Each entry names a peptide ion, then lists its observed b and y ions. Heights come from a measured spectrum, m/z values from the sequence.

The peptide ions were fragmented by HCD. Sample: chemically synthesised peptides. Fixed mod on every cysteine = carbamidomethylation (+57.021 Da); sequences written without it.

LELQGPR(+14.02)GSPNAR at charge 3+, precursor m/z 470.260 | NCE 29
175.119 2 y1
243.134 16 b2
356.218 1 b3
434.741 3 y8++
457.252 2 y4
463.252 20 y9++
527.281 24 y10++
583.823 100 y11++
601.305 1 y6
648.344 60 y12++

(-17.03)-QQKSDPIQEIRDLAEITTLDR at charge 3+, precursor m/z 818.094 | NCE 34
175.119 23 y1
240.098 5 b2
368.193 3 b3
403.230 1 y3
455.225 10 b4
504.278 3 y4
570.252 26 b5
605.325 6 y5
651.854 3 y11++
708.396 15 y12++
711.355 2 b12++
718.409 6 y6
772.918 6 y13++
780.389 3 b7
803.415 2 b14++
836.947 12 y14++
847.452 5 y7
867.936 2 b15++
893.489 3 y15++
908.447 1 b8
918.489 5 y8
942.015 100 y16++
999.529 17 y17++
1031.573 5 y9
1037.490 2 b9
1043.045 23 y18++
1107.092 2 y19++
1146.600 3 y10

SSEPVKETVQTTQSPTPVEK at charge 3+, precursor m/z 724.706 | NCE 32
147.113 11 y1
175.071 17 b2
276.155 19 y2
304.114 11 b3
335.692 9 y6++
375.224 3 y3
401.167 4 b4
472.277 84 y4
493.761 2 y9++
500.235 11 b5
543.277 8 b10++
544.285 2 y10++
573.324 11 y5
593.801 9 b11++
644.325 3 b12++
670.377 86 y6
751.870 6 b14++
757.409 100 y7
836.941 4 y15++
858.420 27 b8
885.468 38 y8
886.475 14 y16++
935.002 14 y17++
957.489 34 b9
986.515 32 y9
1085.547 14 b10
1087.563 31 y10
1186.595 5 b11
1215.622 6 y11
1287.643 4 b12
1415.738 3 y13

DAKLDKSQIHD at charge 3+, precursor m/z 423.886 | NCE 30
134.045 30 y1
187.071 22 b2
256.627 1 y4++
271.104 84 y2
300.143 7 y5++
315.166 9 b3
336.190 2 b6++
364.190 32 y6++
379.706 5 b7++
384.188 31 y3
421.704 58 y7++
428.250 25 b4
443.735 4 b8++
478.246 100 y8++
500.277 4 b9++
512.246 15 y4
542.293 69 y9++
543.277 31 b5
568.807 8 b10++
577.812 16 y10++
599.278 55 y5
671.372 6 b6
727.373 12 y6
842.400 14 y7
886.463 2 b8
955.484 5 y8

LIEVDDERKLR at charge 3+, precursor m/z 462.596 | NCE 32
175.119 8 y1
227.175 6 b2
286.703 4 y4++
288.203 1 y2
351.224 25 y5++
356.218 1 b3
408.738 11 y6++
416.298 2 y3
466.251 4 y7++
515.786 18 y8++
580.307 100 y9++
636.849 31 y10++

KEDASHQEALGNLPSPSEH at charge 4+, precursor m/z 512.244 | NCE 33
156.077 100 y1
235.106 4 y4++
258.145 2 b2
266.124 1 b5++
285.119 10 y2
327.148 33 y6++
334.654 1 b6++
372.151 12 y3
373.172 3 b3
383.690 1 y7++
398.683 7 b7++
444.209 2 b4
463.204 27 b8++
469.204 58 y4
498.723 56 b9++
531.241 2 b5
555.265 26 b10++
556.236 21 y5
583.775 29 b11++
640.797 44 b12++
653.289 39 y6
668.300 8 b6
697.339 5 b13++
796.358 3 b7
925.401 3 b8
996.438 4 b9
1109.522 1 b10
1166.544 2 b11

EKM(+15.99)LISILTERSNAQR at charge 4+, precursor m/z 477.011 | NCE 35
175.119 46 y1
258.145 6 b2
303.178 3 y2
366.199 8 y6++
374.215 7 y3
405.180 4 b3
430.720 10 y7++
481.244 78 y8++
518.264 8 b4
537.786 100 y9++
575.290 9 y5
594.328 32 y10++
631.348 3 b5
637.844 58 y11++
694.386 2 y12++
718.380 3 b6

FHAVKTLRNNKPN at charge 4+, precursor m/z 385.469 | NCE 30
133.061 24 y1
230.114 100 y2
285.135 79 b2
356.172 80 b3
356.542 4 b9+++
394.556 8 b10+++
418.914 8 y11+++
428.243 41 y7++
455.240 19 b4
464.600 66 y12+++
477.288 4 b8++
478.767 57 y8++
534.309 13 b9++
542.815 21 y9++
583.335 7 b5
592.349 11 y10++
627.867 9 y11++

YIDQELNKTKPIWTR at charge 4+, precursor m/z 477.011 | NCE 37
175.119 36 y1
276.167 7 y2
336.695 19 y5++
462.246 44 y3
515.314 5 y8++
572.335 10 y9++
575.330 21 y4
628.877 10 y10++
672.383 100 y5
693.399 14 y11++
757.428 7 y12++
800.478 21 y6
814.941 15 y13++
815.435 11 b13++
901.525 28 y7
1029.620 6 y8
1143.663 5 y9

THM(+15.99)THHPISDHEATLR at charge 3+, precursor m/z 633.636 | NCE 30
175.119 7 y1
239.114 59 b2
363.698 15 y6++
381.161 18 b6++
386.149 12 b3
389.251 2 y3
421.212 2 y7++
429.687 3 b7++
460.288 13 y4
464.728 11 y8++
486.229 11 b8++
487.197 4 b4
521.270 3 y9++
529.745 3 b9++
569.796 100 y10++
587.259 13 b10++
589.330 12 y5
624.256 15 b5
638.326 27 y11++
655.788 5 b11++
706.855 11 y12++
720.310 6 b12++
726.389 21 y6
757.379 16 y13++
761.315 22 b6
806.352 1 b14++
830.897 55 y14++
841.416 6 y7
928.448 26 y8
971.452 2 b8
1041.532 4 y9
1138.585 31 y10
1173.511 2 b10
1275.644 2 y11

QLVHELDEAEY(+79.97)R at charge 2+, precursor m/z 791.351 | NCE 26
175.119 34 y1
242.150 26 b2
341.218 12 b3
418.149 41 y2
478.277 10 b4
547.191 9 y3
607.320 10 b5
618.228 10 y4
621.245 100 y9++
670.780 47 y10++
727.322 11 y11++
747.271 15 y5
835.431 9 b7
862.298 33 y6
975.382 51 y7
1104.425 57 y8
1241.483 66 y9
1340.552 14 y10

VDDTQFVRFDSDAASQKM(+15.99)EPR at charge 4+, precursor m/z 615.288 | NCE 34
175.119 14 y1
215.103 26 b2
226.120 2 y5+++
272.172 100 y2
330.130 6 b3
338.676 7 y5++
401.214 9 y3
402.705 2 y6++
431.177 2 b4
446.221 14 y7++
481.740 8 y8++
517.258 14 y9++
548.250 21 y4
551.927 2 y14+++
584.949 2 y15+++
618.288 5 y11++
633.972 5 y16+++
676.345 19 y5
676.658 4 y17+++
706.304 2 b6
710.341 9 y18+++
748.683 12 y19+++
749.336 9 y13++
787.026 20 y20+++
804.403 10 y6
876.920 3 y15++
891.435 17 y7
950.455 8 y16++
962.472 6 y8
1014.484 3 y17++
1033.510 4 y9